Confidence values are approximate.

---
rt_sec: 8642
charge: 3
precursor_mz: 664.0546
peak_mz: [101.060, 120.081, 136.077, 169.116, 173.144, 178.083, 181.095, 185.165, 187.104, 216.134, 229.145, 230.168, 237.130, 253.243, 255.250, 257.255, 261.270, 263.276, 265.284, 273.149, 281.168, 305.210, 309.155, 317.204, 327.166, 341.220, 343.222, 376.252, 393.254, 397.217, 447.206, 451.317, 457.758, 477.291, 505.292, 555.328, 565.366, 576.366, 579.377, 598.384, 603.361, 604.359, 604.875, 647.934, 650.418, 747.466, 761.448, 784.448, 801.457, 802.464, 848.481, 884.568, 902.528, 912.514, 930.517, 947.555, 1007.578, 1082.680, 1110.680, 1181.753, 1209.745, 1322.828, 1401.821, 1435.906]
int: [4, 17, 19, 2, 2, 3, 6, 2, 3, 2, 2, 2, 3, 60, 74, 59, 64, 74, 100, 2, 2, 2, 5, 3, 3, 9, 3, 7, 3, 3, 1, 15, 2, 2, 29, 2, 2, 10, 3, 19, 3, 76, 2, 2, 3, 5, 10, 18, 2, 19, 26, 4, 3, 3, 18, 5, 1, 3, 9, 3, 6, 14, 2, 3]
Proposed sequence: [TMTpro]-AEVPTQLVSYFK[TMTpro] - 99%
Mods: a TMTpro tag on the N-terminus and a TMTpro tag on K12 | Molecular formula: C81[13C]14H150N16[15N]4O25 | Theoretical neutral mass: 1989.1432 Da | Mass error: -0.6 ppm | Intensity explained: 35% | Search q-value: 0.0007 | From protein: Copine-1 (LOC100756430, A0A9J7H1G1) | Organism: Cricetulus griseus | Neutral mass: 1989.142 Da | Peptide ends: one end was not made by the enzyme
Marked peaks:
y1+ 451.317
y2+ 598.384
y3+ 761.448
y4+ 848.481
y5+ 947.555
b1+ 376.252
b2+ 505.292
b3+ 604.359
b5+ 802.464
b6+ 930.517
b5-H2O+ 784.448
b6-H2O+ 912.514
a2+ 477.291
a3+ 576.366
a6+ 902.528
int. PTQ-H2O 309.155
int. PTQ 327.166
Imm-F 120.081
Imm-Y 136.077

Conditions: The sample analysed here came from Cricetulus griseus. Conditions of this sample: run type: fraction series; strain: CHO-K1 GS; material: cells; extract: tryptic peptides, high pH reversed-phase fraction; fraction: fraction 4. The proteins had been digested by trypsin. Recorded on timsTOF Pro.